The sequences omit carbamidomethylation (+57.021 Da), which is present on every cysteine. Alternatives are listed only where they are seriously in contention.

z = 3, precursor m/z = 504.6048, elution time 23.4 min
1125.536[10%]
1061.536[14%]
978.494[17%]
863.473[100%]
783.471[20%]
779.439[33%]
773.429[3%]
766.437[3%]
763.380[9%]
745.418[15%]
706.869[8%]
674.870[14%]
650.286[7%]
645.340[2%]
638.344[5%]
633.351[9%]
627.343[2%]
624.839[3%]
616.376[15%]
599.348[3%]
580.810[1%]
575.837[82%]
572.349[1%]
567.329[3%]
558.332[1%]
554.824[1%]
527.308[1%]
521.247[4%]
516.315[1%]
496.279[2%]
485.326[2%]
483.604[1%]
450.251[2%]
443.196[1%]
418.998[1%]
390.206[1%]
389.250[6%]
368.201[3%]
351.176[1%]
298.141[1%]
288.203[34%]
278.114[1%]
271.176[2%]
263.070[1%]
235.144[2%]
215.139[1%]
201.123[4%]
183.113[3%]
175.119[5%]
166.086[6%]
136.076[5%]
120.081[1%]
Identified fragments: y1 +R = 175.119, y2 +L = 288.203, y4 +LD = 516.315, y7 +PGL = 783.471, y9^2 +NR = 527.308, y10^2 +P = 575.837, y11^2 +D = 633.351, y12^2 +M[+15.9949] = 706.869, y2-17 = 271.176, y10-17^2 = 567.329, y11-17^2 = 624.839, y12-64^2 = 674.870, b2-64 = 183.113, b3-64 = 298.141, internal PNR = 368.201, internal PGLLD = 496.279
Interpretation: VM[+15.9949]DPNRPGLLDLR, probability 99%
Formula: C64H110N20O20S; Theoretical neutral mass: 1510.7926 Da; Error: -0.0 ppm; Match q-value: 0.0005; Protein: T-complex protein 1 subunit delta (PPAR00522_LOCUS16894, A0A7S0VJK2); Precursor neutral mass: 1510.793 Da; Residues whose order the peaks leave open: N5-R6, P7-L9, L10-D11

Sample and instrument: Organism: Polytomella sp. SAG 198.80. Digestion protease: trypsin. Instrument: Q Exactive HF.